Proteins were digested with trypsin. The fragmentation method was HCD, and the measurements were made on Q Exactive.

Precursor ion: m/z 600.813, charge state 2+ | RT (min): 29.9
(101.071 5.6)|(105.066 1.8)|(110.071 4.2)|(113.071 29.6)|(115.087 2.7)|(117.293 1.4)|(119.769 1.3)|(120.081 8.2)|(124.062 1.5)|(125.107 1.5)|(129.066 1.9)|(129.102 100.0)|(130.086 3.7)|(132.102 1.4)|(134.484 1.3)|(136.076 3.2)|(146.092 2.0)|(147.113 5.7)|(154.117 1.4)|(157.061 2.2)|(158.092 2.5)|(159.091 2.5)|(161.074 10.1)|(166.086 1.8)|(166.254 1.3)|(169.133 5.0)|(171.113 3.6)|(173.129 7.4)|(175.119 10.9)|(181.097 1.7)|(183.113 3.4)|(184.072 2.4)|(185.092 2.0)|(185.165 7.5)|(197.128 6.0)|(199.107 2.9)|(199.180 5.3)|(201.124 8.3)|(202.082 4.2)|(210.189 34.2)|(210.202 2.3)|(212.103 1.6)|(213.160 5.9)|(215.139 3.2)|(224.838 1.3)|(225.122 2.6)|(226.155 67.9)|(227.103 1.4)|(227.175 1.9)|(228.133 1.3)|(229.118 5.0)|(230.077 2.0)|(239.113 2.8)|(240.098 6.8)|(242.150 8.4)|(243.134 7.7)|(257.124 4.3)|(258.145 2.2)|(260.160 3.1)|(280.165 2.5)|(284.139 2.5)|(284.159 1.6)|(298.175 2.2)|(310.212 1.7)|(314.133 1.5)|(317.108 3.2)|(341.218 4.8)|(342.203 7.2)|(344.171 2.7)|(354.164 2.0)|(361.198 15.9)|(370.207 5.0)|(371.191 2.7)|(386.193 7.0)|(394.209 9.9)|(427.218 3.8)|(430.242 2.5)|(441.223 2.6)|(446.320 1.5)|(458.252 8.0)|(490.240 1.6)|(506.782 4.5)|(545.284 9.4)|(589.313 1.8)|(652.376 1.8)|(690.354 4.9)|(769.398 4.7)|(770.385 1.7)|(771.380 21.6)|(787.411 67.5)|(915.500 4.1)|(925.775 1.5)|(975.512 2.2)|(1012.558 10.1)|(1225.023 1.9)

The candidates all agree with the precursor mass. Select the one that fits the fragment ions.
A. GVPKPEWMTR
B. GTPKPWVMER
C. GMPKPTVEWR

C, peptide GMPKPTVEWR. Matches (b and y ions) = 1 for A, 1 for B and 11 for C.

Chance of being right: 0.99
Interpreted peaks: {"175.119": "y1", "361.198": "y2", "490.240": "y3", "589.313": "y4", "690.354": "y5", "787.411": "y6", "394.209": "y6++", "915.500": "y7", "458.252": "y7++", "1012.558": "y8", "506.782": "y8++", "158.092": "y1-NH3", "344.171": "y2-NH3", "769.398": "y6-H2O", "770.385": "y6-NH3", "161.074": "a2", "280.165": "internal-PTV-H2O", "298.175": "internal-PTV", "427.218": "internal-PTVE", "159.091": "Imm-W"}